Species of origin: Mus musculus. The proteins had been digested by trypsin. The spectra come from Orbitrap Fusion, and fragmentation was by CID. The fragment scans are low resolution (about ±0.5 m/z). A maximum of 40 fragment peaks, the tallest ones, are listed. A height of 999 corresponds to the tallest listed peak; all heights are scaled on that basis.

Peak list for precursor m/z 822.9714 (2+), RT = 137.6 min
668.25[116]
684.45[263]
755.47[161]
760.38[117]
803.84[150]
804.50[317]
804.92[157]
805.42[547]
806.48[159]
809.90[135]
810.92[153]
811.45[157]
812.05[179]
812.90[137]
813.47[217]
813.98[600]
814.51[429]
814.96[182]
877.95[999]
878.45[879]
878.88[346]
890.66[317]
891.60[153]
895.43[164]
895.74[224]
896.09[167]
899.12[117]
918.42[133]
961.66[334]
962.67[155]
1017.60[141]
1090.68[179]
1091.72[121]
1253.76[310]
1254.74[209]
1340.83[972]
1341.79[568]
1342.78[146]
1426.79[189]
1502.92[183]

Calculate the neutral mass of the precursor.
First m/z − 1.00728, then × 2: 1643.928 Da.

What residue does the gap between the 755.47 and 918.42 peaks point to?
A difference of 162.95 is observed; it matches tyrosine (Y), residue mass 163.06.

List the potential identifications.
1. [iTRAQ8plex]-SYEAYVLNIIR [very high]

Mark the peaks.
b3 684.45, b4 755.47, parent-H2O^2 813.98, y7 890.66, y7 13C 891.60, b5 918.42, y8 961.66, y8 13C 962.67, b6 1017.60, y9 1090.68, y9 13C 1091.72, y10 1253.76, y10 13C 1254.74

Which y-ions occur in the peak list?
y7, y8, y9 and y10.

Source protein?
Sodium/potassium-transporting ATPase subunit beta-1 (Atp1b1, P14094), residues 97 to 107.

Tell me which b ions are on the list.
b3, b4, b5 and b6.